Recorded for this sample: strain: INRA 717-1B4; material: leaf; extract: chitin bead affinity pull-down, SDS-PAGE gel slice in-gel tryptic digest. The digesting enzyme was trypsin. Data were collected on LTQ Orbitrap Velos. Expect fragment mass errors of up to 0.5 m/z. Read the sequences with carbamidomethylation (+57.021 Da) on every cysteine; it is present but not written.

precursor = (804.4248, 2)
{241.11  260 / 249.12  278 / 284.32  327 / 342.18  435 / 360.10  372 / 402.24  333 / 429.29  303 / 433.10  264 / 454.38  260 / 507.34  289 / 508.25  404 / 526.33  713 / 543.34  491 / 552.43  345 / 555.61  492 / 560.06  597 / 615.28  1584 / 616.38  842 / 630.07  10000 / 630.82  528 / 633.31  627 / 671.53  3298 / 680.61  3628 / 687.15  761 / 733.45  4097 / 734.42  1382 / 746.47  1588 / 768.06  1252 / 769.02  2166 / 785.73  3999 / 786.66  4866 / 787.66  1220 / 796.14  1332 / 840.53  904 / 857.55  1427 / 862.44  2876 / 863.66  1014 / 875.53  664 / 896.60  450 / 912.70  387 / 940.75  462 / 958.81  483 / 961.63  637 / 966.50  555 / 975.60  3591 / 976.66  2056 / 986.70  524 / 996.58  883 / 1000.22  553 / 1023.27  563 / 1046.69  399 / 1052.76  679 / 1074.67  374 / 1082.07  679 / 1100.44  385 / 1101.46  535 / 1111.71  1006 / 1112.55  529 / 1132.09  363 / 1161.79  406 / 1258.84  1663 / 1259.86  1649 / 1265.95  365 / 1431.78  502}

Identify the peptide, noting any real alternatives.
TFTPSVIEPSFGIGR (high, 99%)

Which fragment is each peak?
249.12,b2
402.24,y4
429.29,b4-18
615.28,b6-18
616.38,b6-18 isotope
630.07,y12(2+)
633.31,b6
671.53,y13-18(2+)
680.61,y13(2+)
733.45,y7
734.42,y7 isotope
746.47,b7
857.55,b8-18
862.44,y8
875.53,b8
975.60,y9
976.66,y9 isotope
1074.67,y10
1161.79,y11
1258.84,y12
1259.86,y12 isotope

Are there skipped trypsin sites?
None.